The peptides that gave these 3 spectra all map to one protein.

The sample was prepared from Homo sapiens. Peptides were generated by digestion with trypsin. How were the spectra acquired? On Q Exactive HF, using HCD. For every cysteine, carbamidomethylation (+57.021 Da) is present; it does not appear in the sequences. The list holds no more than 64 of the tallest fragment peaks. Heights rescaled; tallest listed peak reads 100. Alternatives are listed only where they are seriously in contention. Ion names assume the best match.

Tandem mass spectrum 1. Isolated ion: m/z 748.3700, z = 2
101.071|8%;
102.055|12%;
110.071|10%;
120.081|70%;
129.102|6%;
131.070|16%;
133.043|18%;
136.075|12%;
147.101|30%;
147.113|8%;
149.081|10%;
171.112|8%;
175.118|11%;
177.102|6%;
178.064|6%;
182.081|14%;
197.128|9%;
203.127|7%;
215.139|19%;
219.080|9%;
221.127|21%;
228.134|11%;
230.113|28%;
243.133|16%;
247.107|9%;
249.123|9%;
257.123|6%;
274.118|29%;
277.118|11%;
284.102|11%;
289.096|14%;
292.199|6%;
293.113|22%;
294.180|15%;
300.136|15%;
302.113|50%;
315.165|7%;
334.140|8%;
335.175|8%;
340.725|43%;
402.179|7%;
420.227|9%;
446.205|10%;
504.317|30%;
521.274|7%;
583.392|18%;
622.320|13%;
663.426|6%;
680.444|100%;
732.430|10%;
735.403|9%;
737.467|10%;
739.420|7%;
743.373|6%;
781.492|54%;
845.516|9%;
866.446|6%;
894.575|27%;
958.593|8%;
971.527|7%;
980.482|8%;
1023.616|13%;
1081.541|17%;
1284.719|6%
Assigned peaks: 147.113 y1 +K, 420.227 y3 +CL, 521.274 y4 +T, 622.320 y5 +T, 735.403 y6 +I, 866.446 y7 +M, 980.482 y8 +N, 1081.541 y9 +T, 302.113 b2 +DW, 129.102 y1-H2O, 284.102 b2-H2O, 274.118 a2, 133.043 Imm-C(cam)
Best match: DWITNMITTCLK - very high

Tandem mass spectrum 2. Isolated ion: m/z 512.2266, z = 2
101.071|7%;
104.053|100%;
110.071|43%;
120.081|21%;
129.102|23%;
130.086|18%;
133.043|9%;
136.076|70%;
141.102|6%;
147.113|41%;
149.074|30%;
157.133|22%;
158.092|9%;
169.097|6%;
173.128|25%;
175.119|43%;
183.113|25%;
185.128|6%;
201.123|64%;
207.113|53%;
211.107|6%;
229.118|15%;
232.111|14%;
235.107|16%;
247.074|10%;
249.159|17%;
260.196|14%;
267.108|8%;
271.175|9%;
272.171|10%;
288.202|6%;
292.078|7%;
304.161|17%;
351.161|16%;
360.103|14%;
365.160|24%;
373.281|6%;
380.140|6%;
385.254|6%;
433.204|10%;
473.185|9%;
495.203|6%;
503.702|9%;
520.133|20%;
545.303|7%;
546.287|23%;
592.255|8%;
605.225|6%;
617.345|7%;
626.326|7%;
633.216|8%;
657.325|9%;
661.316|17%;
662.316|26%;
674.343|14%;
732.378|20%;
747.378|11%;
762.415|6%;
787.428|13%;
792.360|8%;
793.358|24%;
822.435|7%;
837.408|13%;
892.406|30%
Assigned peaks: 147.113 y1 +K, 260.196 y2 +I, 373.281 y3 +I, 617.345 y5 +ED, 732.378 y6 +D, 892.406 y7 +C, 292.078 b2 +MC, 129.102 y1-H2O, 130.086 y1-NH3, 360.103 internal DED, 473.185 internal DEDI, 520.133 internal CDED, 104.053 Imm-M, 133.043 Imm-C(cam)
Best match: MCDEDIIK - very high

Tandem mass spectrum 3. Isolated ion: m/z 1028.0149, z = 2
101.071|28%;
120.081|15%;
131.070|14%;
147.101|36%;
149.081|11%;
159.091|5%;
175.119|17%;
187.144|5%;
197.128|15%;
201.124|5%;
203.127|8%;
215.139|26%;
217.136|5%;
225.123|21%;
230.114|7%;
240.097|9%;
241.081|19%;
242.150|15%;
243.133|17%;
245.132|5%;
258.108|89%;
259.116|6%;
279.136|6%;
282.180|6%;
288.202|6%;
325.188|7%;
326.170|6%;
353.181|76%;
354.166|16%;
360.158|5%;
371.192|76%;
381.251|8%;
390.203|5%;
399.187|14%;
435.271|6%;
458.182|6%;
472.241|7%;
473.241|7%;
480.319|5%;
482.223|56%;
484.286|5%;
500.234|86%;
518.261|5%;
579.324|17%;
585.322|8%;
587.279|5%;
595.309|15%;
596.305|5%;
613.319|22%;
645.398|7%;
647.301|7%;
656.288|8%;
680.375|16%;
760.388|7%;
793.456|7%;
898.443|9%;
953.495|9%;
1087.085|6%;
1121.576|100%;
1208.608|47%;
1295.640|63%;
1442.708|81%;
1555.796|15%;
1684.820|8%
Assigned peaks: 175.119 y1 +R, 288.202 y2 +L, 435.271 y3 +F, 579.324 y5 +GS, 680.375 y6 +T, 793.456 y7 +L, 953.495 y8 +C, 1121.576 y10 +PA, 1208.608 y11 +S, 1295.640 y12 +S, 1442.708 y13 +F, 1555.796 y14 +I, 1684.820 y15 +E, 243.133 b2 +EI, 371.192 b3 +Q, 500.234 b4 +E, 613.319 b5 +I, 760.388 b6 +F, 898.443 y16-NH3(2+), 225.123 b2-H2O, 353.181 b3-H2O, 354.166 b3-NH3, 482.223 b4-H2O, 595.309 b5-H2O, 215.139 a2, 472.241 a4, 585.322 a5, 230.114 internal QE-CO, 240.097 internal QE-H2O, 242.150 internal IQ, 258.108 internal QE, 390.203 internal EIF, 518.261 internal QEIF, 101.071 Imm-Q, 120.081 Imm-F
Best match: EIQEIFSSPACLTGSFLR - very high

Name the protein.
E3 ISG15--protein ligase HERC5 (HERC5, Q9UII4).

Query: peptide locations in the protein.
EIQEIFSSPACLTGSFLR (414-431), DWITNMITTCLK (459-470), MCDEDIIK (891-898).

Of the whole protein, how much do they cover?
Sequence coverage is 4% (38 of 1024 residues).